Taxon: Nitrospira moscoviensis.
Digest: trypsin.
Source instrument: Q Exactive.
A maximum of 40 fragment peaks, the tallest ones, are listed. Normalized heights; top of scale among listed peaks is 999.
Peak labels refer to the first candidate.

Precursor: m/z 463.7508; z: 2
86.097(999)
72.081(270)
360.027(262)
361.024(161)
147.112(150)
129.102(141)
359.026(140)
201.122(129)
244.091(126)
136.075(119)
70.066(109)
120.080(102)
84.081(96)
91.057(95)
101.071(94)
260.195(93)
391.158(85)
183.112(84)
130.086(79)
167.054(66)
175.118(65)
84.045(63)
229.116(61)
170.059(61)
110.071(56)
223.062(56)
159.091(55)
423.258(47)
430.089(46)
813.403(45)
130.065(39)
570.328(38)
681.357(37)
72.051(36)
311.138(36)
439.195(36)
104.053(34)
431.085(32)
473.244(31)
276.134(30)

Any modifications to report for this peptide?
No.

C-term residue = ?
K = lysine.

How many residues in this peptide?
Residues: 7.

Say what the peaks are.
147.11 y1 +K | 260.20 y2 +L | 423.26 y3 +Y | 570.33 y4 +F | 813.40 y6 +DQ | 229.12 b2 +LD | 129.10 y1-H2O | 130.09 y1-NH3 | 681.36 y5-NH3 | 201.12 a2 | 244.09 int(DQ) | 276.13 int(QF) | 311.14 int(FY) | 391.16 int(DQF) | 439.20 int(QFY) | 84.05 Imm-Q-NH3 | 84.08 Imm-K-NH3 | 86.10 Imm-L/I | 101.07 Imm-Q | 120.08 Imm-F | 136.08 Imm-Y

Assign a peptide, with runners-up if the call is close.
1. LDQFYLK (confident)

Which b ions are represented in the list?
b2.

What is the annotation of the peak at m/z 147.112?
The identity of the m/z 147.112 peak is y1: the last residue (K), charge 1+.

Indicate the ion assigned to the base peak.
m/z 86.097 represents Imm-L/I, namely the immonium ion of leucine or isoleucine.

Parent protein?
OmpA-like domain-containing protein (NITMOv2_0169, A0A0K2G6X2), residues 74 to 80.